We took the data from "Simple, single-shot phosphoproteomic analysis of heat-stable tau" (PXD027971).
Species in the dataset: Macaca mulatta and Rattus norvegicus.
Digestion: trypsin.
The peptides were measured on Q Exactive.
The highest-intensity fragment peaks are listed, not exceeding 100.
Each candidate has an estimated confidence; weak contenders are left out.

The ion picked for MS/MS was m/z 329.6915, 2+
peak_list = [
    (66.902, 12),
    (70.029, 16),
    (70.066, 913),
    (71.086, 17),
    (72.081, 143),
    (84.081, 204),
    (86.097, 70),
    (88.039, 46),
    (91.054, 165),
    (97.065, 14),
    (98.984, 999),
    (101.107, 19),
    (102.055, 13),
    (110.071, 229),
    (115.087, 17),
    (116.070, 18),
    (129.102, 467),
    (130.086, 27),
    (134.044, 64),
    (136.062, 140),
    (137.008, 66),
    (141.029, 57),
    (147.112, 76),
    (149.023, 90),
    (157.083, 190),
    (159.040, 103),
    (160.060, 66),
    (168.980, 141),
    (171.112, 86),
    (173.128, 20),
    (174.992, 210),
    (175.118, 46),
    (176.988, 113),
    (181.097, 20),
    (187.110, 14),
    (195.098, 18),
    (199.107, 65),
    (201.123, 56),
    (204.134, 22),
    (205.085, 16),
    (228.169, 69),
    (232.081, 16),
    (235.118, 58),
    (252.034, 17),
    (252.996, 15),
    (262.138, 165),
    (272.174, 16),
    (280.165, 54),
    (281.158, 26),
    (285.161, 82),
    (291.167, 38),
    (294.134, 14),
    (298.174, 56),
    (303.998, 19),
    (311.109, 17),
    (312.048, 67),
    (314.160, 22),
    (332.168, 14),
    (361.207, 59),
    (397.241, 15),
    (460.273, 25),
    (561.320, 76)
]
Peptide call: TVPAVAT
Certainty: 0.65
Precursor neutral mass: 657.368 Da
Peak identities:
m/z 70.066: imm(P)
m/z 72.081: imm(V)
m/z 102.055: y1-H2O
m/z 173.128: a2
m/z 201.123: b2
m/z 280.165: b3-H2O
m/z 298.174: b3
m/z 361.207: y4